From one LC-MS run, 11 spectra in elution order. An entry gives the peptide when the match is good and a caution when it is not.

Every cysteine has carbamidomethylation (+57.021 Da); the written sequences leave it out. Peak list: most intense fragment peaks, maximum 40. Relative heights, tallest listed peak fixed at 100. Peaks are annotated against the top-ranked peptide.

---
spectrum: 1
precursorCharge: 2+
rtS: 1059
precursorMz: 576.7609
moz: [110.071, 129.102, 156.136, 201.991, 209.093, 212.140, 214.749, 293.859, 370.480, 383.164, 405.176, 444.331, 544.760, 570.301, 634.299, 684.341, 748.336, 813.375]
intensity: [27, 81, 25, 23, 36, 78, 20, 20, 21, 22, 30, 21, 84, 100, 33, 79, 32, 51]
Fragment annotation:
y5: 634.30
y6: 748.34
b3: 405.18
y5-CH4SO: 570.30
y6-CH4SO: 684.34
b2-CH4SO: 212.14
prec-CH4SO++: 544.76
Top candidate: M[Oxidation]KENPM[Oxidation]TNR
Reliability: 0.90

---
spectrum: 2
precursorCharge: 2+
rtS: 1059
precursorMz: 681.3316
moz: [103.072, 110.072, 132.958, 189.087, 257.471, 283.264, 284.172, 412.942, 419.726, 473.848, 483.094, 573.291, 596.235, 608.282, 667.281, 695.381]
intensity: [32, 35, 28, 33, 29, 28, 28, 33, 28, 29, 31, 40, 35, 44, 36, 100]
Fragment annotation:
y2: 284.17
y6: 695.38
y12++: 573.29
b7: 596.24
b8: 667.28
b13++: 608.28
a2: 189.09
Imm-H: 110.07
Top candidate: SEGAGGHAPGKEHK
Reliability: 0.90

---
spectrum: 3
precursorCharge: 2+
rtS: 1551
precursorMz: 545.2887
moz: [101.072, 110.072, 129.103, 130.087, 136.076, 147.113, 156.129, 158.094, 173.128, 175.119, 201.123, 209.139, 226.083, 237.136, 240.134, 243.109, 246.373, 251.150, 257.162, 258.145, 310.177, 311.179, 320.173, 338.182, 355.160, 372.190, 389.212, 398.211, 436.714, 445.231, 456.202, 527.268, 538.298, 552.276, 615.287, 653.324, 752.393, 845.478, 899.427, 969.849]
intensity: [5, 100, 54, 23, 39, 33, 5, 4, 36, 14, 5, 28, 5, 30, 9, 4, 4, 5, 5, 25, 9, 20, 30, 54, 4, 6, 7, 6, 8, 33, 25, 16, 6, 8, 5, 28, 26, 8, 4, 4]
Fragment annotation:
y1: 147.11
y3: 389.21
y4: 552.28
y5: 653.32
y6: 752.39
y7++: 445.23
b2: 201.12
b3: 338.18
b5: 538.30
y1-H2O: 129.10
y1-NH3: 130.09
y2-H2O: 257.16
y2-NH3: 258.15
y3-NH3: 372.19
y7-NH3++: 436.71
b3-H2O: 320.17
a2: 173.13
int HV-CO: 209.14
int HV: 237.14
int NQ: 243.11
int LH: 251.15
Imm-Q: 101.07
Imm-H: 110.07
Imm-Y: 136.08
Top candidate: SLHVTYNQK
Reliability: 0.99

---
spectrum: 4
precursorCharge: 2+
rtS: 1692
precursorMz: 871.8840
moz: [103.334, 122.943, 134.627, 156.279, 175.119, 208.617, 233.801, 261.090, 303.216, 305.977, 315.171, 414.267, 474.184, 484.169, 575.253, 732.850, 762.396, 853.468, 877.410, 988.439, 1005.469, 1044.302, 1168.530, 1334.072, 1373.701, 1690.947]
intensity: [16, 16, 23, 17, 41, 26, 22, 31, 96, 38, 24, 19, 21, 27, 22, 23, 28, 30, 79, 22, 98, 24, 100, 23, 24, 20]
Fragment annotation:
y1: 175.12
y2: 303.22
y7: 877.41
y8: 1005.47
y9: 1168.53
b2: 261.09
b5: 575.25
y8-NH3: 988.44
y12-H2O++: 732.85
int SNL: 315.17
Top candidate: MESNLYQDQSEDKR
Reliability: 0.90

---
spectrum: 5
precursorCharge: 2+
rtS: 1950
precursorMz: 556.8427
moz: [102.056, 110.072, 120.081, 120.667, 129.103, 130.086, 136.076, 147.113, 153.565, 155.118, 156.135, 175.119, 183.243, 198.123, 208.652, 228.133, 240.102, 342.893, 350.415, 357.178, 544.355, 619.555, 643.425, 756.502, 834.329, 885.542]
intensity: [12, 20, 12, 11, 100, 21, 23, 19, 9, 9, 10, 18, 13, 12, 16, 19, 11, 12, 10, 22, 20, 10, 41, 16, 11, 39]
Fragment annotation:
y1: 147.11
y5: 544.36
y6: 643.43
y7: 756.50
y8: 885.54
b2: 228.13
b3: 357.18
y1-H2O: 129.10
y1-NH3: 130.09
Imm-E: 102.06
Top candidate: VQEIVGALRK
Reliability: 0.99

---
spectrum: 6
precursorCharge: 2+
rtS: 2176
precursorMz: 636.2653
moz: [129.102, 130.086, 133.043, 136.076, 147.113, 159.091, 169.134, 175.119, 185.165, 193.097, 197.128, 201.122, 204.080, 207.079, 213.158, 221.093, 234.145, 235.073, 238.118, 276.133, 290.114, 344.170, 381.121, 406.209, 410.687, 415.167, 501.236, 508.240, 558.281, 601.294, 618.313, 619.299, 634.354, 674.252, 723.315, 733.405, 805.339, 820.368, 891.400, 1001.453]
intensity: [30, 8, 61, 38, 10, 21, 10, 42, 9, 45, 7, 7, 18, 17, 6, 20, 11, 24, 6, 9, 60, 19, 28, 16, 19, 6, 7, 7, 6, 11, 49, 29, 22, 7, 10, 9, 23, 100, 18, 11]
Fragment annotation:
y1: 147.11
y3: 406.21
y6: 723.32
y7: 820.37
y7++: 410.69
y8: 891.40
b2: 221.09
b3: 381.12
y1-H2O: 129.10
y1-NH3: 130.09
a2: 193.10
Imm-C(cam): 133.04
Imm-Y: 136.08
Top candidate: GYCAPGMECVK
Reliability: 0.99

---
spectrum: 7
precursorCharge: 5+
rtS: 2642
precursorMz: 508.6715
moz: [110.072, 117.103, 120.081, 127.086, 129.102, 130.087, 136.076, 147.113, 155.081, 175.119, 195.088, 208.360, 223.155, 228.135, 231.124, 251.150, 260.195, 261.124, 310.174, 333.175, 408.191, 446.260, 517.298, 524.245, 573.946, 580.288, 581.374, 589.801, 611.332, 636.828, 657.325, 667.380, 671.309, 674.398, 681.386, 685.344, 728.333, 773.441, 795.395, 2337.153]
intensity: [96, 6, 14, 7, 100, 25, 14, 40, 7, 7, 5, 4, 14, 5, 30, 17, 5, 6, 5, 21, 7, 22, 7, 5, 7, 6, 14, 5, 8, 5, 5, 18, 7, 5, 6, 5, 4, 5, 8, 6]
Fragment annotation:
y1: 147.11
y3: 333.18
y4: 446.26
y5: 517.30
y11++: 589.80
b13++: 681.39
y1-H2O: 129.10
y1-NH3: 130.09
y13-NH3++: 685.34
b5-H2O++: 251.15
int GP-CO: 127.09
int GP: 155.08
int HG: 195.09
Imm-H: 110.07
Top candidate: KHGPVGLLHVDAHTDTTDKALGEK
Reliability: 0.60
Competing matches: anything else, probability 0.40

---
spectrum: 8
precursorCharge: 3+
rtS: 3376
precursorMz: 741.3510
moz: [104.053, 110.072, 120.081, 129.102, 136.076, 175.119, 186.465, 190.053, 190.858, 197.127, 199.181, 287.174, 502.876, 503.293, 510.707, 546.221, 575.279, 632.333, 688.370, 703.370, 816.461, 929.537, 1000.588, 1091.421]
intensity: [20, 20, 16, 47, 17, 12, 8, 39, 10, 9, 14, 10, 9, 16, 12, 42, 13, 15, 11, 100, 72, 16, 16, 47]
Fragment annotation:
y4: 503.29
y5: 632.33
y6: 703.37
y7: 816.46
y8: 929.54
y9: 1000.59
b1: 190.05
b9++: 510.71
b10: 1091.42
b10++: 546.22
y1-H2O: 129.10
Imm-M: 104.05
Top candidate: [Acetyl]-M[Oxidation]DNSGKEAEAMALLAEAERK
Reliability: 0.85
Competing matches: anything else, probability 0.15

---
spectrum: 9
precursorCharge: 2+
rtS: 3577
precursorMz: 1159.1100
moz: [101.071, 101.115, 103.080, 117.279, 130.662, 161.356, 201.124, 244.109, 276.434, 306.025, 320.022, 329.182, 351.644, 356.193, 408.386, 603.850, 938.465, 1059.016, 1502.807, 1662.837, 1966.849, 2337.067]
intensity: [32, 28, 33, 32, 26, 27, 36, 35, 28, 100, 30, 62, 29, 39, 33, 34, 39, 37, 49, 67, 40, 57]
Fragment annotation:
y13: 1502.81
y14: 1662.84
b2: 201.12
b3: 329.18
int QLN: 356.19
Imm-Q: 101.07
Top candidate: TVQLNVCSSEEVEKVVEIVR
Reliability: 0.90

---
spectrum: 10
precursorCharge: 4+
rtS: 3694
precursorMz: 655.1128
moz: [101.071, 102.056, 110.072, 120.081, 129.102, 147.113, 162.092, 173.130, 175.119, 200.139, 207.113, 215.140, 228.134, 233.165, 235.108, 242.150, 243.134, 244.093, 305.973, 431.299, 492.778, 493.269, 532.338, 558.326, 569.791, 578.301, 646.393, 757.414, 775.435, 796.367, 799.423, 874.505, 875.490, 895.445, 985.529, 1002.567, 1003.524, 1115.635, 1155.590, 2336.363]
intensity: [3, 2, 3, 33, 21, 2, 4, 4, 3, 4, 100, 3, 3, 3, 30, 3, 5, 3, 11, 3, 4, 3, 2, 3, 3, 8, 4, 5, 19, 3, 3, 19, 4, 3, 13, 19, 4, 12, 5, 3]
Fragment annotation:
y1: 147.11
y4: 431.30
y5: 532.34
y6: 646.39
y7: 775.44
y8: 874.51
y9: 1002.57
y10: 1115.64
y10++: 558.33
y20+++: 757.41
b2: 235.11
y1-H2O: 129.10
y9-NH3: 985.53
y9-H2O++: 492.78
y9-NH3++: 493.27
b14-H2O++: 799.42
a2: 207.11
int NL-CO: 200.14
int LE-CO: 215.14
int NL: 228.13
int LQ: 242.15
int LE: 243.13
int EN: 244.09
Imm-Q: 101.07
Imm-E: 102.06
Imm-F: 120.08
Top candidate: SFLENLKVNTENLLQVENTGKVK
Reliability: 0.90

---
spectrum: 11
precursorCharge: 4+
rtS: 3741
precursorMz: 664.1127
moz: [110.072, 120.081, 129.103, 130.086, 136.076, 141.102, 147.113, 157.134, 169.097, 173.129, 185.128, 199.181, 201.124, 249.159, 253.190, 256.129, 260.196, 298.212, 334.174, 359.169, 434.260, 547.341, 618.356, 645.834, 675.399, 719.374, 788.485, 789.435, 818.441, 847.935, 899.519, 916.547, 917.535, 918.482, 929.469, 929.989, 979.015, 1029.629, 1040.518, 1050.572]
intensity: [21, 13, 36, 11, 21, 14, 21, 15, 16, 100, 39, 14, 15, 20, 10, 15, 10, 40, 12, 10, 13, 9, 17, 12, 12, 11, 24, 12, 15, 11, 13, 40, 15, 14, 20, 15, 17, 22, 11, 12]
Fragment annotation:
y1: 147.11
y2: 260.20
y5: 618.36
y7: 789.44
y9: 1040.52
y11++: 645.83
y12++: 719.37
y15++: 847.94
y16++: 929.47
y17++: 979.02
y22+++: 818.44
b2: 201.12
y1-H2O: 129.10
y1-NH3: 130.09
a2: 173.13
int PA-CO: 141.10
int PA: 169.10
int PAS: 256.13
int NPF: 359.17
Imm-H: 110.07
Imm-F: 120.08
Imm-Y: 136.08
Top candidate: SLPASLKVYGTVFHINHGNPFNLK
Reliability: 0.90
Probable co-eluting peptide: LALIQLQISSIK, 2+, precursor 663.92. Ions: b2 185.13, b3 298.21, y4 434.26, y5 547.34, y6 675.40, y7 788.49, y8 916.55, y9 1029.63

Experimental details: Sample: Homo sapiens. Conditions of this sample: run type: fraction series; material: kidney cortex biopsy, pooled; fraction: gel slice 17. Protein cleavage by trypsin. The spectra were recorded on Q Exactive HF.